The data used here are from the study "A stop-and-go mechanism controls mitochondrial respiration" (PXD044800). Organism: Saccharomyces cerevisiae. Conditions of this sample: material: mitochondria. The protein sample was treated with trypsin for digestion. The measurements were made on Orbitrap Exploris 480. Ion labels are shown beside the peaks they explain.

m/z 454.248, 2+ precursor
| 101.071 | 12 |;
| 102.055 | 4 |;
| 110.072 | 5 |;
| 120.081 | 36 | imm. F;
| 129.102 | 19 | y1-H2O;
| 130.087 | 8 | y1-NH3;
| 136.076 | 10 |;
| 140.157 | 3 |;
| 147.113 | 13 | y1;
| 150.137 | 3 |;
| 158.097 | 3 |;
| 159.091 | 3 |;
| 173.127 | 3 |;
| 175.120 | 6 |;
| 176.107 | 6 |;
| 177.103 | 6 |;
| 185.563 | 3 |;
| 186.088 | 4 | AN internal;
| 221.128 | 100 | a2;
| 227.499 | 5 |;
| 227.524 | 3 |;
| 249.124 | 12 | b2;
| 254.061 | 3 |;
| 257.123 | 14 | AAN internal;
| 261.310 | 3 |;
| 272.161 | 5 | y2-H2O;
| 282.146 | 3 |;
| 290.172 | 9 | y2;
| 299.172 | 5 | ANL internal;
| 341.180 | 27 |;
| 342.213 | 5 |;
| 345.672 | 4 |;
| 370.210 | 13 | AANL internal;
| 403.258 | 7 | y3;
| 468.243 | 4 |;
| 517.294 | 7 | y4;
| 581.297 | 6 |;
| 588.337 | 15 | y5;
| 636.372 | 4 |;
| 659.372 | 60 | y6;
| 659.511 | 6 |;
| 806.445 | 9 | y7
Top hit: TFAANLE[Methyl]K (confidence 0.90)
PTMs: methylation on E7 | Molecular formula: C41H66N10O13 | Calculated monoisotopic mass: 906.4811 Da | Explained intensity: 71% | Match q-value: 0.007 | Source protein: Rotenone-insensitive NADH-ubiquinone oxidoreductase, mitochondrial (NDI1, P32340) | Residues: 207-214 | Taxon: Saccharomyces cerevisiae | Order not fixed by the main ion series: none